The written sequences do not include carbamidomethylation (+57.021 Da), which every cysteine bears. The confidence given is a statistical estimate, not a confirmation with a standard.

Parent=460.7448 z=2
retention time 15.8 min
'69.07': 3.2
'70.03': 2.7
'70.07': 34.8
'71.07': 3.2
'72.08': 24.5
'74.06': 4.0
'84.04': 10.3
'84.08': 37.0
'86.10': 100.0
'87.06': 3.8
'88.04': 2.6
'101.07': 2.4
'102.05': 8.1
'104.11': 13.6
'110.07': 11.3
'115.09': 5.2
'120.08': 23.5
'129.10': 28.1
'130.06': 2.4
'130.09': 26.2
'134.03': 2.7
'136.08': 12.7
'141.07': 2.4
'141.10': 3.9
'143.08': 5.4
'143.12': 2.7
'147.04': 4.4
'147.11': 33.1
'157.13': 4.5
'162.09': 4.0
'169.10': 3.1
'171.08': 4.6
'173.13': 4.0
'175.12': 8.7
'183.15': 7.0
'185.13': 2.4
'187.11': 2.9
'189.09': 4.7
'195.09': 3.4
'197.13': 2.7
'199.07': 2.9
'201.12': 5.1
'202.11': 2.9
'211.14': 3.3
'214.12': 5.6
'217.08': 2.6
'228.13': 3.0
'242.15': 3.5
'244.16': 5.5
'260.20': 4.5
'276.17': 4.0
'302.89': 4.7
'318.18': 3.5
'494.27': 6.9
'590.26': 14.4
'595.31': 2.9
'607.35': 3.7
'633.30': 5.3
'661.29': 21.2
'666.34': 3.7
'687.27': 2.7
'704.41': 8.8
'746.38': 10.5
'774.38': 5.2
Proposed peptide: [Acetyl]-SSPIYVGR (45%); anything else (55%)
Labelled peaks:
Imm-P 70.07
Imm-V 72.08
Imm-L/I 86.10
a1 102.05
Imm-Y 136.08
y1 175.12
a2 189.09
b2-18 199.07
b2 217.08
y4 494.27
y5 607.35
y6 704.41

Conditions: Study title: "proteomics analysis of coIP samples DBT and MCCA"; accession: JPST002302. The sample was obtained from Mus musculus. Co-immunoprecipitation proteomics from mouse hearts to examine interaction partners of BCKDH complex component DBT and of MCCA in wild type versus mitolnc-deficient mice. Specific antibody pull-downs are compared with IgG control pull-downs, with three biological replicates per group, each analysed as several runs. Conditions of this sample: genotype: wild type; treatment: anti-MCCA antibody pull-down. Enzymatic digestion was performed using trypsin. Fragmentation by HCD; spectra measured on Q Exactive.